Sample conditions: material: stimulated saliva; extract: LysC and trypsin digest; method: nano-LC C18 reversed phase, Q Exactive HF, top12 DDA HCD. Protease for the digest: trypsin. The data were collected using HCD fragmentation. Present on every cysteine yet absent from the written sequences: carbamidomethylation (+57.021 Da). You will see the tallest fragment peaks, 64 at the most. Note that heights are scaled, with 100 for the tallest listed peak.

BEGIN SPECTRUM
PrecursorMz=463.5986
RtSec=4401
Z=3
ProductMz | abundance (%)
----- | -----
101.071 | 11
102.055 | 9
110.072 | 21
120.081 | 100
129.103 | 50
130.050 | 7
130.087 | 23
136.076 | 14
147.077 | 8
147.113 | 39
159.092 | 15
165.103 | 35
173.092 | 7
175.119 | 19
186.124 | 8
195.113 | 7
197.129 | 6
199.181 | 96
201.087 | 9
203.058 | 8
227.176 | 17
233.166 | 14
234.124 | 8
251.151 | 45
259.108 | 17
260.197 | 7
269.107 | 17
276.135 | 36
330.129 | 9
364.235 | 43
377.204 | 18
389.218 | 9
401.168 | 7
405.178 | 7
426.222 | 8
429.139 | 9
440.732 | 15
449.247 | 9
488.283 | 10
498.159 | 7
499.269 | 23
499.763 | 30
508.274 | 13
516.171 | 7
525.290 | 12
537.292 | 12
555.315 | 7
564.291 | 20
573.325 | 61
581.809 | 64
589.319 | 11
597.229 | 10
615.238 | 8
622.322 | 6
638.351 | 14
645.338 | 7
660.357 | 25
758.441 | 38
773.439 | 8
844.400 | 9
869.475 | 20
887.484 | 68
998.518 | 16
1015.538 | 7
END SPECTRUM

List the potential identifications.
LIFQEGKPVTEK 99%

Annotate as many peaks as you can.
101.071 [imm(Q)], 102.055 [imm(E)], 120.081 [imm(F)], 129.103 [y1-H2O], 130.087 [y1-NH3], 147.113 [y1], 186.124 [GK internal], 197.129 [PV internal], 199.181 [a2], 227.176 [b2], 276.135 [FQ internal], 377.204 [y3], 389.218 [IFQ internal], 405.178 [FQE internal], 499.269 [y9-H2O^2+], 499.763 [y9-NH3^2+], 508.274 [y9^2+], 555.315 [y5-H2O], 573.325 [y5], 581.809 [y10^2+], 638.351 [y11^2+], 758.441 [y7], 869.475 [y8-H2O], 887.484 [y8], 998.518 [y9-NH3], 1015.538 [y9]

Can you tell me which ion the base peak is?
m/z 120.081, ion imm(F), the immonium ion of phenylalanine.

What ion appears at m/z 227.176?
The identity of the m/z 227.176 peak is b2: the first 2 residues (LI), charge 1+.